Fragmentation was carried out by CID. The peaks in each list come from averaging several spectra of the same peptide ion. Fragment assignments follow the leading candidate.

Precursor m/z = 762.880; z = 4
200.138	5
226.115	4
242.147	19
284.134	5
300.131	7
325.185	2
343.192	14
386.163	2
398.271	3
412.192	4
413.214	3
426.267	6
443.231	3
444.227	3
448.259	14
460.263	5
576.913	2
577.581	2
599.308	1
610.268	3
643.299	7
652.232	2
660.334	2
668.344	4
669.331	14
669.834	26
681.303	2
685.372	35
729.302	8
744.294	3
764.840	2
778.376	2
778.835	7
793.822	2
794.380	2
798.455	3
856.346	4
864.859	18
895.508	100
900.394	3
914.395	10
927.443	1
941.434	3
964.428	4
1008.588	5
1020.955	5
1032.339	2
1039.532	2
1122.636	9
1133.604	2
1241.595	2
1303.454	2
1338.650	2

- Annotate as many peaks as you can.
  internal PQ 226.115 | b2 242.147 | internal NIP 325.185 | y5++ 343.192 | internal NVGD 386.163 | a4 398.271 | internal PQW 412.192 | b4 426.267 | y3-NH3 443.231 | internal QAIM 444.227 | y7++ 448.259 | y3 460.263 | y5-NH3 668.344 | y5 685.372 | b13++ 729.302 | b14++ 778.835 | y6 798.455 | b16-NH3++ 856.346 | b16++ 864.859 | y7 895.508 | b17++ 914.395 | b8 941.434 | y8 1008.588 | b19++ 1020.955 | y9 1122.636

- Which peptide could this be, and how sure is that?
  1. LQAIMSC[Carbamidomethyl]HQC[Carbamidomethyl]GGNVGDVVNIPIPQWVR	99%

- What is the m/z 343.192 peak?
  The identity of the m/z 343.192 peak is y5++: the last 5 residues (PQWVR), charge 2+.

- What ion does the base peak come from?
  That's y7 at m/z 895.508, in other words the last 7 residues (PIPQWVR), charge 1+.

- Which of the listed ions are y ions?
  y3, y5, y6, y7, y8 and y9.